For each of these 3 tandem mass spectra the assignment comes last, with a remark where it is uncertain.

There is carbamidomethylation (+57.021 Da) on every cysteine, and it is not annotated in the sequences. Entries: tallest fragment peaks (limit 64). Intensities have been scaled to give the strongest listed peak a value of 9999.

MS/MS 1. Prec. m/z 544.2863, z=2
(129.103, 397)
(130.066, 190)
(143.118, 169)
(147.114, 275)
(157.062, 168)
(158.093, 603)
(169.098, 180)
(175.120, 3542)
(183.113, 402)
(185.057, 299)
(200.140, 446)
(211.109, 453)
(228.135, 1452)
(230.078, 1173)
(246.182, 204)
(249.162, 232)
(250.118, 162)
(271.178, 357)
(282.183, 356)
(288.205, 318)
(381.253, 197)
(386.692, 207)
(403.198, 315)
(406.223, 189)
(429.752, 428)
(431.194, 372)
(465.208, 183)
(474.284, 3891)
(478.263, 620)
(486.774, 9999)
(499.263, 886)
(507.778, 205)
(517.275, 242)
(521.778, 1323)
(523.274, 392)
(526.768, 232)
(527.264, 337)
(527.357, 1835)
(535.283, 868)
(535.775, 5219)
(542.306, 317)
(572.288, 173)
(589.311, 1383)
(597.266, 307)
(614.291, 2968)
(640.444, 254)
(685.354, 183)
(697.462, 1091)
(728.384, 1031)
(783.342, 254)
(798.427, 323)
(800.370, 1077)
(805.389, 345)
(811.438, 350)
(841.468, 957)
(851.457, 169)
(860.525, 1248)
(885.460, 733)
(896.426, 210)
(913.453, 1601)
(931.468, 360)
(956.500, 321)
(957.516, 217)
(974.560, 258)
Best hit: N(deam)NLRDWLR
Chance of being right: 95%
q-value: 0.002
Fragment assignments: 158.09 = y1-NH3; 175.12 = y1; 200.14 = NL-CO internal; 228.14 = NL internal; 230.08 = b2; 271.18 = y2-NH3; 288.21 = y2; 429.75 = y6^2; 474.28 = y3; 478.26 = y7-NH3^2; 486.77 = y7^2; 499.26 = b4; 535.28 = precursor-H2O^2; 535.78 = precursor-NH3^2; 572.29 = y4-NH3; 589.31 = y4; 597.27 = b5-NH3; 614.29 = b5; 728.38 = y5-NH3; 783.34 = b6-NH3; 800.37 = b6; 841.47 = y6-NH3; 885.46 = a7; 896.43 = b7-NH3; 913.45 = b7

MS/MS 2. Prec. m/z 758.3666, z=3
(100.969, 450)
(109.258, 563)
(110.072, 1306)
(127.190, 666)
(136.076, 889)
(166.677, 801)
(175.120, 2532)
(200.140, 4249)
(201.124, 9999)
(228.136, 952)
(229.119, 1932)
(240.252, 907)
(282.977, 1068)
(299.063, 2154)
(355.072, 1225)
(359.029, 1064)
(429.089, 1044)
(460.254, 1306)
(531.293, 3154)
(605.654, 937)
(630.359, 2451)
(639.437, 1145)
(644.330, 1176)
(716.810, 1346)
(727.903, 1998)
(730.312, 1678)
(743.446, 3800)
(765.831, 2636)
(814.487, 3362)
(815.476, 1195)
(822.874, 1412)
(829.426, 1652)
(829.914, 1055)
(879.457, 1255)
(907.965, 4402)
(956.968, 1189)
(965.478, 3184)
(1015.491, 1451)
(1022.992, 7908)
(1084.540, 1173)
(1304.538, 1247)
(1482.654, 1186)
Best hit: N(deam)IDDGTSDRPYSHALVAGIDR
Chance of being right: 98%
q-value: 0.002
Fragment assignments: 110.07 = H immonium; 136.08 = Y immonium; 175.12 = y1; 201.12 = a2; 228.14 = VAG internal; 229.12 = b2; 460.25 = y4; 531.29 = y5; 630.36 = y6; 727.90 = y13^2; 730.31 = b13^2; 743.45 = y7; 765.83 = b14^2; 814.49 = y8; 879.46 = y16^2; 907.97 = y17^2; 956.97 = y18-NH3^2; 965.48 = y18^2; 1022.99 = y19^2; 1304.54 = b12-H2O

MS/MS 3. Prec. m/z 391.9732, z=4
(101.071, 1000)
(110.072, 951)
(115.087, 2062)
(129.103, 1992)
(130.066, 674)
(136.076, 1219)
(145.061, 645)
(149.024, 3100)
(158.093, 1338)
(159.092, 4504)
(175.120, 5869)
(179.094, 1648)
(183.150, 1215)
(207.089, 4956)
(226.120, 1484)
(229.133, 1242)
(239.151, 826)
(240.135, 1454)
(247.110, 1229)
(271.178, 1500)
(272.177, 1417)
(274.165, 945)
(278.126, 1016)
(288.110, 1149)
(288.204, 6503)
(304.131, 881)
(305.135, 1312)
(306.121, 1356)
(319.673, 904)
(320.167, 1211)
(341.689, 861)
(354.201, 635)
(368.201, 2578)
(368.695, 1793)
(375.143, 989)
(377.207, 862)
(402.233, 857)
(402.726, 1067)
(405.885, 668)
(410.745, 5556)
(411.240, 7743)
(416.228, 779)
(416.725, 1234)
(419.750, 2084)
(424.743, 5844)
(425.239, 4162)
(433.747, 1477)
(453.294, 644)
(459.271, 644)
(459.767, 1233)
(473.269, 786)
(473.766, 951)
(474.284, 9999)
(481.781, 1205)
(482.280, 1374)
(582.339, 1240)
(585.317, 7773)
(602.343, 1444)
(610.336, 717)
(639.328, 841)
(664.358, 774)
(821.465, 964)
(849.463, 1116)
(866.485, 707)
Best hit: QKQN(deam)RPIPQWIR
Chance of being right: 45%
Alternative assignments: QKQ(deam)NRPIPQWIR 45%; Q(deam)KQNRPIPQWIR 5%
Fragment assignments under the best match: 101.07 = a1; 158.09 = y1-NH3; 159.09 = W immonium; 175.12 = y1; 226.12 = PQ internal; 229.13 = y3-NH3^2; 239.15 = b2-H2O; 240.14 = b2-NH3; 271.18 = y2-NH3; 288.20 = y2; 319.67 = b5-H2O^2; 320.17 = b5-NH3^2; 341.69 = y5-NH3^2; 368.20 = b6-H2O^2; 368.70 = b6-NH3^2; 377.21 = b6^2; 424.74 = b7-H2O^2; 425.24 = b7-NH3^2; 433.75 = b7^2; 473.27 = b8-H2O^2; 474.28 = y3; 585.32 = y4-NH3; 602.34 = y4; 639.33 = b5-NH3; 849.46 = b7-NH3; 866.49 = b7

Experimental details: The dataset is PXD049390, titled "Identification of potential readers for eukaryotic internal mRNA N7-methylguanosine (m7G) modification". Species of origin: Homo sapiens. Peptides were produced with trypsin as the protease. Instrument of acquisition: Orbitrap Fusion Lumos.